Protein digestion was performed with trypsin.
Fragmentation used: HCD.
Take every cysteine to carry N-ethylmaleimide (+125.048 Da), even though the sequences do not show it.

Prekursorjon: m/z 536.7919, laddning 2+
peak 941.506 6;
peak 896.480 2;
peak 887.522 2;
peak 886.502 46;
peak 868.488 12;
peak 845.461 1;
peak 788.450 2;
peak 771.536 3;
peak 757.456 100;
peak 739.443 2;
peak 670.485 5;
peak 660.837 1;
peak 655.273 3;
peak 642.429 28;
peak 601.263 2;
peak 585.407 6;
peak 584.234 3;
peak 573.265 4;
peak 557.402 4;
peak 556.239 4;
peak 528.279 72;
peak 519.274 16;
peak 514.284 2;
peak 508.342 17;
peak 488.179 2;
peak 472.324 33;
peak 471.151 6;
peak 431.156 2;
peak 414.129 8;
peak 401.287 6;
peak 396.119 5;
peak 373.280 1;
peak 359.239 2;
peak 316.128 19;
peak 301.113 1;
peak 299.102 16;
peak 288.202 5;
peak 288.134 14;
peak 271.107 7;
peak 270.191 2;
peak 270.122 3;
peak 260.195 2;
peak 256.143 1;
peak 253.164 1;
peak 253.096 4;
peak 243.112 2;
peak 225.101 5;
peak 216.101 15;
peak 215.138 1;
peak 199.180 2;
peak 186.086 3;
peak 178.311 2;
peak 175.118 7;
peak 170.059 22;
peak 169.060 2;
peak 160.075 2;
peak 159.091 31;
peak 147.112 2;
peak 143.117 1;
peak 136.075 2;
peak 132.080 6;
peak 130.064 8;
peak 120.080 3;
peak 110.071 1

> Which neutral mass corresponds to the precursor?
Applying (m/z − 1.00728) × 2 yields 1071.569 Da.

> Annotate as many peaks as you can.
m/z 159.091: imm. W
m/z 175.118: y1
m/z 270.191: y2-H2O
m/z 288.134: a2
m/z 288.202: y2
m/z 316.128: b2
m/z 401.287: y3
m/z 431.156: b3
m/z 472.324: y4
m/z 488.179: b4
m/z 528.279: parent-NH3^2+
m/z 573.265: a5
m/z 585.407: y5
m/z 601.263: b5
m/z 642.429: y6
m/z 739.443: y7-H2O
m/z 757.456: y7
m/z 868.488: y8-H2O
m/z 886.502: y8

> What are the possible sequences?
WEDGIALLR
Estimated confidence: near certain, 99%